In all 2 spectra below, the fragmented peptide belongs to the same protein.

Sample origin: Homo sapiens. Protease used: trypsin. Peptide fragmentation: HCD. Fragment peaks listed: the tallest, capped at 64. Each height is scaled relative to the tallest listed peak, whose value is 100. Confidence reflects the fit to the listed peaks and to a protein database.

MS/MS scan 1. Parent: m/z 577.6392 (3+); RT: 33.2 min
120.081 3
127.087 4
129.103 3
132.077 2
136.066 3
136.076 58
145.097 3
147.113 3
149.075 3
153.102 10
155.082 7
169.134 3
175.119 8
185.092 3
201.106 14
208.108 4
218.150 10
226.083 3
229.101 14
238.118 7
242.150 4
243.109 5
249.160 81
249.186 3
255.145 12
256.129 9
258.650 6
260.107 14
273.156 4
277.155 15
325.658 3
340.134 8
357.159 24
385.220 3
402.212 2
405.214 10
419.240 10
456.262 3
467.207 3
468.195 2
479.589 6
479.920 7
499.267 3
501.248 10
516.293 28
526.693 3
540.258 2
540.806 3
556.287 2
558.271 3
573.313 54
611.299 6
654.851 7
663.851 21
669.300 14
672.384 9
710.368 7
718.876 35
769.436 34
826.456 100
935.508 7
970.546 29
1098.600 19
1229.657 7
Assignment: YIQPM[Oxidation]QKGPVGPPFR
Conf.: very high
Competing matches: none
Fragment matches: 826.456 y(8), 249.160 a(2), 136.076 imm(Y), 573.313 y(5), 769.436 y(7), 516.293 y(4), 663.851 y(12)²⁺, 277.155 b(2), 419.240 y(3), 405.214 b(3), 501.248 int(PM[Oxidation]QK), 672.384 y(6), 175.119 y(1), 1229.657 y(11), 155.082 int(GP), 258.650 y(4)²⁺, 127.087 int(GP-CO), 242.150 int(IQ), 558.271 int(PM[Oxidation]QKG), 499.267 y(4)-NH3, 120.081 imm(F), 385.220 y(7)²⁺, 556.287 y(5)-NH3, 402.212 y(3)-NH3

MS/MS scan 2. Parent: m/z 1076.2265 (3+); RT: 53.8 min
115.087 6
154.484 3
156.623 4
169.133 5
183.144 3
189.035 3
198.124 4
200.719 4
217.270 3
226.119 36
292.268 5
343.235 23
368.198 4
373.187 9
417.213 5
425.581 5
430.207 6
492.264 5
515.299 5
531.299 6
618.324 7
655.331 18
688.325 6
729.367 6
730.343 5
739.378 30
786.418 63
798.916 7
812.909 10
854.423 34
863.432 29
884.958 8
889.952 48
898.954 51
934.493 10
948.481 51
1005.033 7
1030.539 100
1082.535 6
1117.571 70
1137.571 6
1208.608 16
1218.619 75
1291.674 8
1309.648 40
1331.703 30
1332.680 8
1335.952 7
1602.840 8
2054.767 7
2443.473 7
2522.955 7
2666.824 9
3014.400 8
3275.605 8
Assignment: PQFGLGELSAHATPAFTAVLTSPFPASGMPVK
Conf.: very high
Competing matches: none
Fragment matches: 1030.539 y(10), 1218.619 y(12), 1117.571 y(11), 786.418 y(8), 948.481 b(19)²⁺, 898.954 b(18)²⁺, 889.952 b(18)-H2O²⁺, 1309.648 b(13), 226.119 b(2), 854.423 b(17)-H2O²⁺, 1331.703 y(13), 739.378 b(15)²⁺, 863.432 b(17)²⁺, 343.235 y(3), 655.331 b(13)²⁺, 1208.608 b(12), 812.909 b(16)²⁺, 373.187 b(3), 1602.840 y(16), 1005.033 b(20)²⁺, 618.324 y(6), 1137.571 b(11), 430.207 b(4), 531.299 y(5), 417.213 int(TPAF), 198.124 a(2)

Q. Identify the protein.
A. Collagen alpha-2(VIII) chain (COL8A2, P25067).

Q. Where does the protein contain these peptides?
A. YIQPMQKGPVGPPFR (43-57), PQFGLGELSAHATPAFTAVLTSPFPASGMPVK (562-593).

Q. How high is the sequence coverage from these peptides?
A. They cover 7% of the protein, 47 of its 703 residues.